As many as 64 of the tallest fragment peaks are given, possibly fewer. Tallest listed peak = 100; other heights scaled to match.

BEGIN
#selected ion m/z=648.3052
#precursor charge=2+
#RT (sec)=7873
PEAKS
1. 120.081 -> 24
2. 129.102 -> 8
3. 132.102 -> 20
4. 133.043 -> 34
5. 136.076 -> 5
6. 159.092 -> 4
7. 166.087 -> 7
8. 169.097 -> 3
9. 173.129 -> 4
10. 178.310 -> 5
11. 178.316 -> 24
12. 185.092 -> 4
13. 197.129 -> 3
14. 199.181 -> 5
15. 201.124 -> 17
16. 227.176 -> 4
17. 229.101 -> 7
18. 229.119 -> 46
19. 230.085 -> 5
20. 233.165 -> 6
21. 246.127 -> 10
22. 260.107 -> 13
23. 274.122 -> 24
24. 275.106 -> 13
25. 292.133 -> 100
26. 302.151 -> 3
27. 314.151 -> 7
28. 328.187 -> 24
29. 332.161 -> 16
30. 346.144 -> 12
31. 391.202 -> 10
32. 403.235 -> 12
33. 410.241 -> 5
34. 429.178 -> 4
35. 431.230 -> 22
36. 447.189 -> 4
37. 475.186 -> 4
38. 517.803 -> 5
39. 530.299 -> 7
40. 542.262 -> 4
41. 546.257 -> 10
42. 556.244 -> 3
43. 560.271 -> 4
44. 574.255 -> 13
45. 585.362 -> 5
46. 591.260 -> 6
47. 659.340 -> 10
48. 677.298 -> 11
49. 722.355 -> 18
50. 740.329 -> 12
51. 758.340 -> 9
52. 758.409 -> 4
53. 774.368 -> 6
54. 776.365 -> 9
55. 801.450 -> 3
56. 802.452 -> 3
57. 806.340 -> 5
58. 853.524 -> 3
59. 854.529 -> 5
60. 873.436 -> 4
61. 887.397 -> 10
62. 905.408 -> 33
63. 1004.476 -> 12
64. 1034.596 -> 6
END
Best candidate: VEVMDPSFVC[+57.0215]L, secure, 99%
Mods: carbamidomethylation on C10; Precursor error: +1.6 ppm; Explained intensity: 68%; Cleavages seen: 7 of 10; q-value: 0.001; From protein: Prosaposin (PSAP, P07602); Position in protein: 467-477; Order not fixed by the main ion series: V1-E2, M4-D5, P6-S7
Marked peaks: y1 = 132.10; y2 = 292.13; y3 = 391.20; y6 = 722.36; b2 = 229.12; b3 = 328.19; b5 = 574.26; b7 = 758.34; b8 = 905.41; b9 = 1004.48; y2-H2O = 274.12; b5-H2O = 556.24; b7-H2O = 740.33; b8-H2O = 887.40; a2 = 201.12; a5 = 546.26; internal PS = 185.09; internal VC[+57.0215] = 260.11; internal PSF-H2O = 314.15; internal PSF = 332.16; internal VMD = 346.14; internal PSFV = 431.23; internal DPSF = 447.19; internal EVMD = 475.19; internal PSFVC[+57.0215] = 591.26; imm. F = 120.08; imm. C(cam) = 133.04

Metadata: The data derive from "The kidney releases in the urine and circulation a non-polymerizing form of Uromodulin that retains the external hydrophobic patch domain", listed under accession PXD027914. The biological source of the sample is Homo sapiens. The sample: method: Orbitrap Fusion Lumos, chymotrypsin digest, EThcD. The peptides result from digestion with chymotrypsin. Fragmentation technique: HCD.